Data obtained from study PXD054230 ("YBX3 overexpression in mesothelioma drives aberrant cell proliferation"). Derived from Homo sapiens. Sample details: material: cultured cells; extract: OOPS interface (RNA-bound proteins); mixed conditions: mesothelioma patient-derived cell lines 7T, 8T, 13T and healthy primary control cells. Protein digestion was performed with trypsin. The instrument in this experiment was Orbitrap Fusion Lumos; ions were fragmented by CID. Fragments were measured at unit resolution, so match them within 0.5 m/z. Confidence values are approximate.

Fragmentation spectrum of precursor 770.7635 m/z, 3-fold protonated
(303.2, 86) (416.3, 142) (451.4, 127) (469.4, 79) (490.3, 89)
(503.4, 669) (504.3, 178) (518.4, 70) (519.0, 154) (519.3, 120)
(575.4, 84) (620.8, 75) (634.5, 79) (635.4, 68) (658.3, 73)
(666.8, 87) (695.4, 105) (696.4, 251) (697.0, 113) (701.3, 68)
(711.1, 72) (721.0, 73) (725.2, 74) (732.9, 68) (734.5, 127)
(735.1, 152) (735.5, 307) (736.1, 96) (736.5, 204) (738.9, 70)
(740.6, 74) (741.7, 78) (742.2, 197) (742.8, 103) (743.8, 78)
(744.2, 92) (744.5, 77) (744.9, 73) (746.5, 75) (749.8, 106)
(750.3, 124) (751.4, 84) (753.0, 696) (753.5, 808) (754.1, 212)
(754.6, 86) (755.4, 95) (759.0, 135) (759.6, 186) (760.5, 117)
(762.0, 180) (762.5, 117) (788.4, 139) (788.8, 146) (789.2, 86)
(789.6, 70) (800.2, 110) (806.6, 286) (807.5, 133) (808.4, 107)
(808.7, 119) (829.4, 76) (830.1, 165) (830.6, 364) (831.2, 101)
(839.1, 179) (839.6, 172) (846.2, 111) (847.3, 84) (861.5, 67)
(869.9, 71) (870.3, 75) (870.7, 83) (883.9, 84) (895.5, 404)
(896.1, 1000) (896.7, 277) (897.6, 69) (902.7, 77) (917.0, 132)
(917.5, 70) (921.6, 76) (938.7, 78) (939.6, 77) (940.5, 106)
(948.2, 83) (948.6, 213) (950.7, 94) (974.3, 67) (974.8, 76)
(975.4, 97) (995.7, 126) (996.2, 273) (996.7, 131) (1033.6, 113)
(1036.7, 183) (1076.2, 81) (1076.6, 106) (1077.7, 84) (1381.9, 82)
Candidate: [TMTpro]-EVQYIVLQNIATMSIQR
Certainty: highly likely
Modified residues: a TMTpro tag on the N-terminus
Theoretical neutral mass: 2309.2738 Da
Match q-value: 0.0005
Stretches of unproven order: E1-V6, L7-Q8, Q16-R17
Peaks accounted for:
ion	m/z
y2	303.2
y3	416.3
y4	503.4
y4 iso1	504.3
y5	634.5
b9²⁺	696.4
y6	735.5
y13²⁺ or b10-H2O²⁺	744.2
b10²⁺	753.0
b11²⁺	788.8
y7 or b4-H2O	806.6
b12²⁺	839.1
b13-H2O²⁺	895.5
b14²⁺	948.2
y9	1033.6
b6	1036.7